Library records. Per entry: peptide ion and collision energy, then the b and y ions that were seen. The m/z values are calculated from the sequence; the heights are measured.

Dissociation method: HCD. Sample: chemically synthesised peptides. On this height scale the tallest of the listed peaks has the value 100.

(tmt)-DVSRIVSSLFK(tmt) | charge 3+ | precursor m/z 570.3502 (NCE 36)
262.176 3 y_2^2
318.718 2 y_3^2
344.203 60 b_4^2
345.197 39 b_1
376.276 60 y_1
400.745 9 b_5^2
444.266 20 b_2
450.279 11 b_6^2
493.795 10 b_7^2
523.344 100 y_2
531.298 12 b_3
537.311 20 b_8^2
589.877 2 y_8^2
593.853 21 b_9^2
633.393 8 y_9^2
636.428 30 y_3
667.388 19 b_10^2
682.927 64 y_10^2
687.399 2 b_4
723.460 36 y_4
800.483 1 b_5
810.492 61 y_5
899.551 3 b_6
909.561 22 y_6
986.583 2 b_7
1022.645 16 y_7
1073.615 4 b_8
1186.699 7 b_9
1333.768 6 b_10

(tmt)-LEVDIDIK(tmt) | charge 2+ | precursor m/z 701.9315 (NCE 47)
343.254 71 b_1
376.276 58 y_1
472.297 100 b_2
489.360 66 y_2
571.365 22 b_3
604.387 13 y_3
686.392 71 b_4
717.471 13 y_4
799.476 5 b_5
832.498 4 y_5
914.503 23 b_6

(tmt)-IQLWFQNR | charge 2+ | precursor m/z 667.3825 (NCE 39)
175.119 65 y_1
289.162 11 y_2
343.254 72 b_1
417.220 13 y_3
471.313 89 b_2
564.289 21 y_4
584.397 100 b_3
750.368 30 y_5
770.476 69 b_4
863.452 30 y_6
917.545 29 b_5
991.511 67 y_7
1045.603 12 b_6
1159.646 19 b_7

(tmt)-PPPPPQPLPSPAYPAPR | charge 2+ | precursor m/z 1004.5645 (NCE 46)
175.119 45 y_1
272.172 50 y_2
327.223 81 b_1
343.209 7 y_3
424.276 33 b_2
440.262 100 y_4
478.253 7 y_9^2
603.325 26 y_5
674.362 12 y_6
744.404 7 y_14^2
771.415 48 y_7
843.493 24 b_6
858.447 12 y_8
955.500 55 y_9
1068.584 5 y_10
1165.636 45 y_11
1293.695 5 y_12
1390.748 19 y_13
1487.801 17 y_14
1681.906 10 y_16

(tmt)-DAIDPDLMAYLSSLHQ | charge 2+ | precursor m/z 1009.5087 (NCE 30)
147.076 8 y_1
284.135 62 y_2
345.197 9 b_1
397.219 11 y_3
416.234 7 b_2
484.251 12 y_4
529.318 19 b_3
571.283 15 y_5
644.345 100 b_4
684.367 7 y_6
856.425 16 b_6
936.474 43 b_15^2
969.509 17 b_7
1100.550 17 b_8
1162.593 10 y_10
1171.587 22 b_9
1334.650 14 b_10
1374.672 34 y_12
1447.734 12 b_11
1734.882 11 b_14

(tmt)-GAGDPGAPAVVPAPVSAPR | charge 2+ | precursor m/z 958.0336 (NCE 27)
530.277 100 b_4
755.389 17 b_7
794.452 11 y_8
1121.615 6 b_11
1160.679 11 y_12
1385.790 28 y_15

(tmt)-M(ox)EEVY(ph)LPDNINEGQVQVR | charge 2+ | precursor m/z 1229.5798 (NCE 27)
175.119 34 y_1
274.187 10 y_2
377.206 21 b_1
402.246 23 y_3
501.314 12 y_4
506.248 30 b_2
629.373 5 y_5
635.291 33 b_3
686.394 52 y_6
734.359 38 b_4
815.437 13 y_7
929.480 25 y_8
977.389 29 b_5
1042.564 7 y_9
1090.473 85 b_6
1156.607 100 y_10
1187.526 4 b_7
1271.634 4 y_11
1302.553 52 b_8
1368.687 93 y_12
1416.596 6 b_9
1481.771 22 y_13
1529.680 9 b_10
1643.723 4 b_11
1724.800 16 y_14
1772.765 10 b_12
1823.869 8 y_15
1952.911 3 y_16

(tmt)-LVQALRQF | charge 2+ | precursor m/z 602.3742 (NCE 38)
166.086 9 y_1
294.145 12 y_2
343.254 67 b_1
442.323 46 b_2
450.246 9 y_3
455.805 100 b_6^2
519.835 19 b_7^2
563.330 8 y_4
570.381 58 b_3
634.367 16 y_5
641.418 89 b_4
754.502 37 b_5
762.426 30 y_6
861.494 52 y_7

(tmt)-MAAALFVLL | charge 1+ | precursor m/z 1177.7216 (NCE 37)
245.186 1 y_2
361.211 24 b_1
432.248 35 b_2
503.285 62 b_3
574.322 100 b_4
687.406 68 b_5
834.474 31 b_6
933.543 7 b_7
1046.627 2 b_8

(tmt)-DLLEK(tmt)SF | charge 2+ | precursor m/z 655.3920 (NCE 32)
345.197 100 b_1
458.281 59 b_2
529.337 90 b_5^2
571.365 52 b_3
572.853 83 b_6^2
610.376 76 y_3
700.408 72 b_4
739.419 51 y_4
852.503 45 y_5
965.587 53 y_6

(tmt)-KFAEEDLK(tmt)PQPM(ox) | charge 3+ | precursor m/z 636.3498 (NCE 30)
166.053 5 y_1
263.106 68 y_2
488.217 17 y_4
505.334 3 b_2
576.371 3 b_3
705.413 3 b_4
710.416 100 b_8^2
758.942 2 b_9^2
822.972 43 b_10^2
834.456 1 b_5
845.475 2 y_5
949.483 7 b_6
1062.567 2 b_7

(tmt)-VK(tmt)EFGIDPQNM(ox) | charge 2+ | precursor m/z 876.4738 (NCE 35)
166.053 3 y_1
280.096 14 y_2
329.239 4 b_1
408.155 1 y_3
505.208 13 y_4
510.318 10 b_5^2
566.860 8 b_6^2
624.374 100 b_7^2
672.900 3 b_8^2
686.497 5 b_2
736.929 8 b_9^2
793.951 4 b_10^2
815.539 4 b_3
962.608 3 b_4
1019.629 7 b_5
1132.713 4 b_6
1247.740 18 b_7